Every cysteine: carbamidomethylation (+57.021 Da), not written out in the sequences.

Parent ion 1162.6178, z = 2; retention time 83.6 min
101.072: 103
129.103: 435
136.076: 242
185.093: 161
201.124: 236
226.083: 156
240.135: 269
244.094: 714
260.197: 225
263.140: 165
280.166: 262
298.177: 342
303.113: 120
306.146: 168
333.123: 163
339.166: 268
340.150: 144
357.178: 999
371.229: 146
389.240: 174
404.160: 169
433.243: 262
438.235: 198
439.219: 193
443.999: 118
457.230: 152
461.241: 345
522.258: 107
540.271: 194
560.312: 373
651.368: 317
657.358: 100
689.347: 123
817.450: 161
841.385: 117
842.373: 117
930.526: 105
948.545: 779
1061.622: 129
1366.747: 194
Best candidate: QDLVTCAAVYAALPSIYVEKL - 0.90
Cleavages seen: 8 of 20 | Precursor neutral mass: 2323.221 Da
Assignments:
101.07 → a1
136.08 → Imm-Y
185.09 → internal-PS
201.12 → internal-VT
226.08 → b2-H2O
244.09 → b2
260.20 → y2
263.14 → internal-VY
280.17 → internal-LPS-H2O
298.18 → internal-LPS
303.11 → internal-CAA
306.15 → internal-YAA
333.12 → internal-TCA
339.17 → b3-H2O
340.15 → b3-NH3
357.18 → b3
371.23 → y3-H2O
389.24 → y3
404.16 → internal-TCAA
438.24 → b4-H2O
439.22 → b4-NH3
461.24 → internal-PSIY
540.27 → b5-NH3
560.31 → internal-PSIYV
651.37 → y5
689.35 → internal-PSIYVE
841.39 → b8-H2O
842.37 → b8-NH3
930.53 → y8-H2O
948.55 → y8
1061.62 → y9
1366.75 → y12

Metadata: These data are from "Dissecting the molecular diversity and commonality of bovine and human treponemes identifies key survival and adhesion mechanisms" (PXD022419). Comparative genomics of bovine digital dermatitis treponemes, human treponemes and a bovine gastrointestinal treponeme, supported by shotgun proteomics of the sequenced strains grown in routine culture. Proteomes were used to confirm expression of genes unique to bovine strains, such as the phosphate utilisation cluster and the mannuronic acid sugar pathway. Protein digestion was performed with trypsin. Spectrometer: Q Exactive.